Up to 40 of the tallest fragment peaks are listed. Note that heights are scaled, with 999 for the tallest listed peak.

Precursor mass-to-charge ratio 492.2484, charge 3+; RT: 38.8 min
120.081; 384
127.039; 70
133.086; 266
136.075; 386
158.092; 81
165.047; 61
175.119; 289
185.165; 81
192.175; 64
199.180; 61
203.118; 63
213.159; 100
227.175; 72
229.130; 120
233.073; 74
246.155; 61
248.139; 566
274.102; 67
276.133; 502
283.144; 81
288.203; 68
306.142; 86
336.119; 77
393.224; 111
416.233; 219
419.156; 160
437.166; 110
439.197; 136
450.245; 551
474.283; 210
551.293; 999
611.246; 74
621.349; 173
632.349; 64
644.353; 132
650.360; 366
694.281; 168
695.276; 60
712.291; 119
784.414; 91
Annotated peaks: 551.29: y5; 248.14: a2; 450.25: y4; 276.13: b2; 136.08: Imm-Y; 120.08: Imm-F; 650.36: y6; 175.12: y1; 694.28: b6-H2O; 439.20: b3; 229.13: y2-NH3; 712.29: b6; 393.22: y3; 437.17: internal-YGDT; 213.16: internal-LV; 306.14: internal-TGF; 158.09: y1-NH3; 185.17: internal-LV-CO; 336.12: internal-YGD; 611.25: b5; 274.10: internal-GDT; 632.35: y6-H2O; 246.16: y2
First choice: (+57.02)-AFYGDTLVTGFAR, probability 0.75

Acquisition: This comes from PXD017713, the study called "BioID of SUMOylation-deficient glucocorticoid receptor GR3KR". Sample from Homo sapiens. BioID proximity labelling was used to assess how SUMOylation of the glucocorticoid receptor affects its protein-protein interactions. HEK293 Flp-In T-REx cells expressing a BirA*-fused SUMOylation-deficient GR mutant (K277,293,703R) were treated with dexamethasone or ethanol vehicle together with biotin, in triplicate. Recorded for this sample: strain: Flp-In 293 T-REx; material: cells; genotype: BirA*-GR3KR SUMOylation-deficient glucocorticoid receptor (K277,293,703R), tetracycline-inducible; treatment: vehicle (ethanol); time: 6 h; extract: Strep-Tactin biotin pull-down. Digestion: trypsin. Acquisition details: instrument LTQ Orbitrap Elite, fragmentation HCD.